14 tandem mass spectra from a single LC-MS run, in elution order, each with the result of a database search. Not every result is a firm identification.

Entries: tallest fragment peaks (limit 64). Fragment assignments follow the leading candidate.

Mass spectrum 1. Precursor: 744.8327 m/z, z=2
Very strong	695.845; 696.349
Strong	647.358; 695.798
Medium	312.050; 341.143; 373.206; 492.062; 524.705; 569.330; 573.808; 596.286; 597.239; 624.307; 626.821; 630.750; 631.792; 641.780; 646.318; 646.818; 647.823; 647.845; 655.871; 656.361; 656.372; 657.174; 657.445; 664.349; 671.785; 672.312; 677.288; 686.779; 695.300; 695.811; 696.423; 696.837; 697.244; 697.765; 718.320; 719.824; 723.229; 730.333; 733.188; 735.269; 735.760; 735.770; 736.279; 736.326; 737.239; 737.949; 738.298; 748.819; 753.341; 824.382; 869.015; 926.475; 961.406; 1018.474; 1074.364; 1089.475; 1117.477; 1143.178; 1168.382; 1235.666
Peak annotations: {"373.206": "y3", "569.330": "y5", "736.326": "y6", "597.239": "b5", "753.341": "b6", "671.785": "b11^2", "718.320": "y6-H2O", "1018.474": "b9-H3PO4", "695.845": "parent-H3PO4^2", "696.349": "parent-H3PO4^2 iso1"}
Proposed peptides: {"S(+79.97)RSVSRS(+79.97)PVPEK": 0.35, "SRS(+79.97)VSRS(+79.97)PVPEK": 0.35, "SRSVS(+79.97)RS(+79.97)PVPEK": 0.15}
Neutral mass: 1487.651 Da

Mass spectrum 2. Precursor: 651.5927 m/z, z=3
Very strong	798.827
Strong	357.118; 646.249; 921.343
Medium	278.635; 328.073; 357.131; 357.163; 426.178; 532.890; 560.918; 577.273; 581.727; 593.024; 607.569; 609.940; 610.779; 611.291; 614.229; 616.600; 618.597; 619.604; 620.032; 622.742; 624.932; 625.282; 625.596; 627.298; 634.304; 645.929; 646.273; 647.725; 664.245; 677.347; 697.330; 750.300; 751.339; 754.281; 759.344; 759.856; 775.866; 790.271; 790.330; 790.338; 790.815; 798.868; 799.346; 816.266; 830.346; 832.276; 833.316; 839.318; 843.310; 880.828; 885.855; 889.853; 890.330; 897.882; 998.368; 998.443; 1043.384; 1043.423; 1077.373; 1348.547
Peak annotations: {"998.368": "y7", "750.300": "y11^2", "798.827": "y12^2", "532.890": "y12^3", "357.118": "b2", "664.245": "b9^2", "880.828": "b13-H2O^2", "426.178": "a3"}
Proposed peptides: {"IY(+79.97)PSREEY(+79.97)EAHQDR": 0.90}
Explained intensity: 27%
Bonds covered: 4 of 13
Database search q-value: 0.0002
Neutral mass: 1951.756 Da
Order not shown by the fragments: I1-Y2, S4-E7, Y8-E9, A10-R14

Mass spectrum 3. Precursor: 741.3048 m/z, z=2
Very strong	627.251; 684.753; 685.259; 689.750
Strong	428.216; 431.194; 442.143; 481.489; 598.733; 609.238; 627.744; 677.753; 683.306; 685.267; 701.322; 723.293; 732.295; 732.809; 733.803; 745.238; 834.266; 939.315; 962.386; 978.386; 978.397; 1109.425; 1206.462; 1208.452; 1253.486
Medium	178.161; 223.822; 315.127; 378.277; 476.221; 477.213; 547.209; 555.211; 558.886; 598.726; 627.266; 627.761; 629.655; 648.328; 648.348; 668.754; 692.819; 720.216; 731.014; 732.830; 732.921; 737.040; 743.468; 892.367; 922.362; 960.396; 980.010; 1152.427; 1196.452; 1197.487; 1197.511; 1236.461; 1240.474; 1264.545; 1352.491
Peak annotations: {"648.328": "y5", "978.397": "y7", "1109.425": "y8", "555.211": "y8^2", "1196.452": "y9", "598.733": "y9^2", "1253.486": "y10", "627.251": "y10^2", "684.753": "y11^2", "834.266": "b7", "1206.462": "b10", "960.396": "y7-H2O", "1236.461": "y10-NH3", "732.295": "parent-H2O^2", "685.259": "y11^2 iso1"}
Proposed peptides: {"LDGSMSY(+79.97)SEREK": 0.99}
Explained intensity: 37%
Bonds covered: 7 of 11
Neutral mass: 1480.595 Da
Order not shown by the fragments: S6-Y7, S8-R10, E11-K12

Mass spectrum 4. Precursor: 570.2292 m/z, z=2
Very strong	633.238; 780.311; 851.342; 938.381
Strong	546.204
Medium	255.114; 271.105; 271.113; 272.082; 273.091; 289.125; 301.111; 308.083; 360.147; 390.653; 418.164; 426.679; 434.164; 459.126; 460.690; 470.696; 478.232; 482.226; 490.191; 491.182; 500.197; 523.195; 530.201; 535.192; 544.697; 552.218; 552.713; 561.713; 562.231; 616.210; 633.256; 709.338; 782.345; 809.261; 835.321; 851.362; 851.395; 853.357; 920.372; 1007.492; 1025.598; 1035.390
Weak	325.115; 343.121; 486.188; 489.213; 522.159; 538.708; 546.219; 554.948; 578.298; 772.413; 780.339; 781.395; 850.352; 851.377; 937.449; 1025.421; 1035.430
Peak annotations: {"546.204": "y3", "633.238": "y4", "780.311": "y5", "390.653": "y5^2", "851.342": "y6", "938.381": "y7", "1025.421": "y8", "360.147": "b4", "616.210": "y4-NH3", "920.372": "y7-H2O", "460.690": "y7-H2O^2", "271.105": "b3-H2O", "343.121": "b4-NH3", "489.213": "b5-H2O", "490.191": "b5-NH3", "561.713": "parent-NH3^2", "459.126": "int. SY(+79.97)Q"}
Proposed peptides: {"NSSAFSY(+79.97)QR": 0.99}
Explained intensity: 62%
Bonds covered: 6 of 8
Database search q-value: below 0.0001
Neutral mass: 1138.444 Da
Order not shown by the fragments: Y7-R9

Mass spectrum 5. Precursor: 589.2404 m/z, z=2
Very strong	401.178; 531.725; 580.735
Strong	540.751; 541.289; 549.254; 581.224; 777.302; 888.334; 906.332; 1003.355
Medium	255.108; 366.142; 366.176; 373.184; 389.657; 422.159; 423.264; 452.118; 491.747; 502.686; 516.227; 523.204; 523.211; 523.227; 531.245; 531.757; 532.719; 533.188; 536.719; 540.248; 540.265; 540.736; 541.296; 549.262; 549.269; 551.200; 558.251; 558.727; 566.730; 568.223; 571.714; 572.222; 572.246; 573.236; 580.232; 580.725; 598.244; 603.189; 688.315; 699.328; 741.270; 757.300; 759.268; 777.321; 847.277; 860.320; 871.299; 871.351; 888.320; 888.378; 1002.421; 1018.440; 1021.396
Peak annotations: {"777.302": "y5", "906.332": "y6", "531.725": "y7^2", "401.178": "b3", "741.270": "b5", "888.334": "b6", "1003.355": "b7", "523.211": "y7-NH3^2", "255.108": "b2-NH3", "871.299": "b6-NH3", "373.184": "a3", "540.248": "parent-H3PO4^2", "580.232": "parent-H2O^2", "580.725": "parent-NH3^2", "603.189": "int. PY(+79.97)FD"}
Proposed peptides: {"DREPY(+79.97)FDR": 0.99}
Explained intensity: 39%
Bonds covered: 6 of 7
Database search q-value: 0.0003
Neutral mass: 1176.466 Da
Order not shown by the fragments: P4-Y5

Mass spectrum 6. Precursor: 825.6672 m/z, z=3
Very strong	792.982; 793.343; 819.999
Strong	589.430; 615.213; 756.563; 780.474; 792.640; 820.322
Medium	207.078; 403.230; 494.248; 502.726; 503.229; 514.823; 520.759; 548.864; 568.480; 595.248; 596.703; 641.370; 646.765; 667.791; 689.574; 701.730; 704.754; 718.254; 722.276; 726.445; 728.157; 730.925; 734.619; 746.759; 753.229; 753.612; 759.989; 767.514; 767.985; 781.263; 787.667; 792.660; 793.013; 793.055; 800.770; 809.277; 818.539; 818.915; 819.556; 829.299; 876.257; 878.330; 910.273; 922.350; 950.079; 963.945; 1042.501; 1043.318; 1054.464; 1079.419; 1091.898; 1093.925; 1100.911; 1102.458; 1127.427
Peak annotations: {"403.230": "y3", "520.759": "y10^2", "596.703": "b9^2", "718.254": "b11^2", "746.759": "b12^2", "1100.911": "y19-NH3^2", "878.330": "b15-H2O^2", "793.013": "parent-H3PO4^3", "819.999": "parent-NH3^3"}
Proposed peptides: {"RTEARS(+79.97)S(+79.97)DEENGPPSSPDLDR": 0.30, "RT(+79.97)EARSS(+79.97)DEENGPPSSPDLDR": 0.15, "RT(+79.97)EARS(+79.97)SDEENGPPSSPDLDR": 0.10, "anything else": 0.45}
Neutral mass: 2473.980 Da

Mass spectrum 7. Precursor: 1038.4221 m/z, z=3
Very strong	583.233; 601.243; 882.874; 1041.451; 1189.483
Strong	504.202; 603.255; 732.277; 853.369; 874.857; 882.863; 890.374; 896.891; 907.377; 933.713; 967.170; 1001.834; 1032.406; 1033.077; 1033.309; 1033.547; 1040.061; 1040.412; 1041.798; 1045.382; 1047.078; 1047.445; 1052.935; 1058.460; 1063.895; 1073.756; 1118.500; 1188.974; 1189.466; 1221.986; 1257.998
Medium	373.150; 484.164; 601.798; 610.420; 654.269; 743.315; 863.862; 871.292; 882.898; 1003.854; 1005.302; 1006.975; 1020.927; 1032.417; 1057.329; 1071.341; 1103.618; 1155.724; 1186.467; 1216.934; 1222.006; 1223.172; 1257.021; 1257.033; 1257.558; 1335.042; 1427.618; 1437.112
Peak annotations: {"863.862": "y16^2", "1335.042": "y25^2", "601.243": "b6", "743.315": "b8", "1257.558": "y24-H3PO4^2", "484.164": "b5-H2O", "583.233": "b6-H2O", "654.269": "b7-H2O", "1032.417": "parent-H2O^3"}
Proposed peptides: {"EDAEGVAAEEEQEGDS(+79.97)GEQETGATDARPR": 0.25, "EDAEGVAAEEEQEGDSGEQETGAT(+79.97)DARPR": 0.15, "EDAEGVAAEEEQEGDSGEQET(+79.97)GATDARPR": 0.15, "anything else": 0.45}
Neutral mass: 3112.244 Da

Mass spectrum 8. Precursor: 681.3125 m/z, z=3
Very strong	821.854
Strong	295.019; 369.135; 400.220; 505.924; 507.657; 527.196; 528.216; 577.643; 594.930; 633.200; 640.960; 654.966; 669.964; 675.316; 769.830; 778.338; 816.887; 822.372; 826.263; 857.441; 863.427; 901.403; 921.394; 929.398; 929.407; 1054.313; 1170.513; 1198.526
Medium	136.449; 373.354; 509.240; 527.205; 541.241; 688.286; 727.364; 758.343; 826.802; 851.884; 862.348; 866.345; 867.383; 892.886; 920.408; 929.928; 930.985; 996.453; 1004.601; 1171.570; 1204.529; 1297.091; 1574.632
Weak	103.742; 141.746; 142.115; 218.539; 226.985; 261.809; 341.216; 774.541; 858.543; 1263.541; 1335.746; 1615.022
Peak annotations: {"527.205": "y3", "996.453": "y7", "1170.513": "y9", "778.338": "y13^2", "821.854": "y14^2", "929.407": "y17^2", "400.220": "b5", "866.345": "y6-NH3", "769.830": "y13-NH3^2", "920.408": "y17-H2O^2", "675.316": "parent-H2O^3"}
Proposed peptides: {"AIGSASEGAQSSLQEVY(+79.97)HK": 0.90}
Explained intensity: 25%
Bonds covered: 6 of 18
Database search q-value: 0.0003
Neutral mass: 2040.916 Da
Order not shown by the fragments: A1-I2, G3-A5, E7-Q10, L13-V16, Y17-K19

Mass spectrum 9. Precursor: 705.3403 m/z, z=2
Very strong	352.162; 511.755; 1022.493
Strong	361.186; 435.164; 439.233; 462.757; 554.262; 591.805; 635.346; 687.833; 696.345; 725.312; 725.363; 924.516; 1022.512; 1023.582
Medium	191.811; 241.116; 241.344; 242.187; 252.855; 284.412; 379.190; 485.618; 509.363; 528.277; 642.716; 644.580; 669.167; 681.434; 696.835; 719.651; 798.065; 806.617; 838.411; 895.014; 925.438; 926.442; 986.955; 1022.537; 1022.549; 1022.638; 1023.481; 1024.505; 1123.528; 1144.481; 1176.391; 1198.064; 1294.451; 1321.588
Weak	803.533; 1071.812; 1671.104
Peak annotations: {"725.312": "y7", "838.411": "y8", "925.438": "y9", "1022.493": "y10", "511.755": "y10^2", "1123.528": "y11", "924.516": "y10-H3PO4", "462.757": "y10-H3PO4^2", "1321.588": "y14-NH3", "554.262": "b7-H2O", "696.345": "parent-H2O^2", "696.835": "parent-NH3^2"}
Proposed peptides: {"ASAGTPSLSAGVS(+79.97)PK": 0.75, "ASAGTPSLS(+79.97)AGVSPK": 0.15}
Neutral mass: 1408.666 Da

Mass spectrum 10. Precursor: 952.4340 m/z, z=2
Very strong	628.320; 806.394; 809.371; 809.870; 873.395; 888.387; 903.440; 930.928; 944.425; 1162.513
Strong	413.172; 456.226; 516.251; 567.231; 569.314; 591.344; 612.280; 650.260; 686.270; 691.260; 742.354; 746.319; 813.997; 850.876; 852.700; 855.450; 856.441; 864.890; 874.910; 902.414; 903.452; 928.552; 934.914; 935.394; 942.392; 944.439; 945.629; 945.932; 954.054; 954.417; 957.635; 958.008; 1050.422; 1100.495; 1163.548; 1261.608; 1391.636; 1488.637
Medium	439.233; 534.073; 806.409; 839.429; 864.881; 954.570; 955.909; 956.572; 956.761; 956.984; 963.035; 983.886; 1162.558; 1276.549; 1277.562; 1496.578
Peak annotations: {"806.394": "y7", "1162.513": "y9", "1276.549": "y10", "809.371": "y13^2", "873.395": "y14^2", "628.320": "b6", "742.354": "b7", "855.450": "b8", "850.876": "b14^2", "864.890": "y14-NH3^2", "903.440": "parent-H3PO4^2", "456.226": "int. PMIN", "569.314": "int. PMINL", "809.870": "y13^2 iso1", "1277.562": "y10 iso1"}
Proposed peptides: {"TGQPMINLY(+79.97)TDRETGK": 0.90}
Explained intensity: 33%
Bonds covered: 7 of 15
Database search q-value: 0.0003
Neutral mass: 1902.853 Da
Order not shown by the fragments: T1-G2, P4-I6, T10-T14, G15-K16

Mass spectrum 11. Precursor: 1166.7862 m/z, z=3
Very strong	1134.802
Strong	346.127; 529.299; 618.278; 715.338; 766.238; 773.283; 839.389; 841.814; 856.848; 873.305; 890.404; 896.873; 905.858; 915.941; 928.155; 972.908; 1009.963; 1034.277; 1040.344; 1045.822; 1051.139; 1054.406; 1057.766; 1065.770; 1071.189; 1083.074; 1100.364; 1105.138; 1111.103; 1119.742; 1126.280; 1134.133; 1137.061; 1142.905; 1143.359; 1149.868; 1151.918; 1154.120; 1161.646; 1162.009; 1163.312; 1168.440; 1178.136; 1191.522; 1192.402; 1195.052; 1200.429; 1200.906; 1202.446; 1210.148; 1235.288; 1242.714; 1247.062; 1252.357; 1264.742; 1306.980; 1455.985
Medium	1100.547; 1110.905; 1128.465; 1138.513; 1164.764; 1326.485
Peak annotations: {"715.338": "y6", "346.127": "b3", "896.873": "y17-H2O^2", "1151.918": "b21-NH3^2", "1200.429": "b22-NH3^2", "1134.133": "parent-H3PO4^3"}
Proposed peptides: {"ESES(+79.97)ALMEDRDESEVSDEGGSPISS(+79.97)EGQEPR": 0.10, "ESES(+79.97)ALMEDRDESEVSDEGGS(+79.97)PISSEGQEPR": 0.10, "ESESALMEDRDESEVSDEGGS(+79.97)PISS(+79.97)EGQEPR": 0.05, "ESES(+79.97)ALMEDRDESEVSDEGGSPIS(+79.97)SEGQEPR": 0.05, "anything else": 0.70}
Neutral mass: 3497.337 Da

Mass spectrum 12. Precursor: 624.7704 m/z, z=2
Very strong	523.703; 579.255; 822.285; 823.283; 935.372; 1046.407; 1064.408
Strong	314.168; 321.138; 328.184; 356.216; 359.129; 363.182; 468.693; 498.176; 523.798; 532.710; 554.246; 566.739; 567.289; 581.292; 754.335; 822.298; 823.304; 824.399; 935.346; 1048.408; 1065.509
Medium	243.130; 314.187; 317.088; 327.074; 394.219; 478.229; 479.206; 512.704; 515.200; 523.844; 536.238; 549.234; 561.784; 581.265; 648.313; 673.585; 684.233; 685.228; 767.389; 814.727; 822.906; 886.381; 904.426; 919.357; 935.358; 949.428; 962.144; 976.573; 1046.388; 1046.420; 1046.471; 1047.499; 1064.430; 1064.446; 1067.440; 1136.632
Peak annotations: {"363.182": "y3", "579.255": "y5", "822.285": "y6", "935.372": "y7", "1064.408": "y8", "532.710": "y8^2", "314.168": "b3", "1046.407": "y8-H2O", "523.703": "y8-H2O^2", "356.216": "int. IEI"}
Proposed peptides: {"AIEIY(+79.97)TDMGR": 0.99}
Explained intensity: 34%
Bonds covered: 5 of 9
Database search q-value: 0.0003
Neutral mass: 1247.526 Da
Order not shown by the fragments: A1-I2, T6-D7, M8-R10

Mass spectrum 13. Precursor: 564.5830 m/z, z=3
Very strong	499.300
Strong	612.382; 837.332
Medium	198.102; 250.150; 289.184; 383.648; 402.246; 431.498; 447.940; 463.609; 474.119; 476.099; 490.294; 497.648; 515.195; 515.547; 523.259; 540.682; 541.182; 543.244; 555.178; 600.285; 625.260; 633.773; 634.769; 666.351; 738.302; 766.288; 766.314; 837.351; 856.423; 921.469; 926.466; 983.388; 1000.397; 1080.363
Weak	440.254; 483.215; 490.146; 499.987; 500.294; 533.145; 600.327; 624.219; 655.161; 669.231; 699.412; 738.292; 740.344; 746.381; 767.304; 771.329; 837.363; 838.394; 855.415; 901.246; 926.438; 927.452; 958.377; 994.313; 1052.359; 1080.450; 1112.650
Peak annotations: {"402.246": "y3", "499.300": "y4", "250.150": "y4^2", "612.382": "y5", "855.415": "y6", "926.438": "y7", "633.773": "y9^2", "523.259": "b5", "766.288": "b6", "383.648": "b6^2", "837.332": "b7", "1080.363": "b8", "540.682": "b8^2", "838.394": "y6-NH3", "625.260": "y9-NH3^2", "738.292": "a6", "1052.359": "a8", "541.182": "b8^2 iso1", "856.423": "y6 iso1"}
Proposed peptides: {"GRPDPY(+79.97)AY(+79.97)IPLNR": 0.99}
Explained intensity: 57%
Bonds covered: 7 of 12
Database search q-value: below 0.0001
Neutral mass: 1690.727 Da
Order not shown by the fragments: G1-D4, L11-R13

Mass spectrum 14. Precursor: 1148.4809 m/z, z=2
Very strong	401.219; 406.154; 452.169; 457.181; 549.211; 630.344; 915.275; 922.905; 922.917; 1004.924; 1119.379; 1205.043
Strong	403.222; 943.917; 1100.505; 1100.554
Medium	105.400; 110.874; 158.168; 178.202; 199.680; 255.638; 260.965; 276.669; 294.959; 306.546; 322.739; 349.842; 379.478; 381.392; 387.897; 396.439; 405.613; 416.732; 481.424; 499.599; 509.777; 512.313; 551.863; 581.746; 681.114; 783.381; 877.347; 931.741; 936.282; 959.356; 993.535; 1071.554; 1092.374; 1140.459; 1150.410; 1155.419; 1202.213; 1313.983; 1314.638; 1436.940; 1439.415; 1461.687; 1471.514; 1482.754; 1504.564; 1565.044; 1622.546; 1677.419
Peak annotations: {"630.344": "y6", "922.905": "y16^2", "452.169": "b4", "549.211": "b5"}
Proposed peptides: {"GC(+57.02)AYPAPY(+79.97)LDEYGETDPGLK": 0.40, "GC(+57.02)AYPAPYLDEY(+79.97)GETDPGLK": 0.15, "anything else": 0.45}
Neutral mass: 2294.947 Da

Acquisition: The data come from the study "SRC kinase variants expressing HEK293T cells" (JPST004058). Sample origin: Homo sapiens. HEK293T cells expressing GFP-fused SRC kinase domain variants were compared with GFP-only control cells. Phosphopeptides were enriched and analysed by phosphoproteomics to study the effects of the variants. Sample conditions: strain: HEK293T; material: cell lysate; extract: TiO2 phosphopeptide enrichment. Proteins were subjected to digestion with trypsin.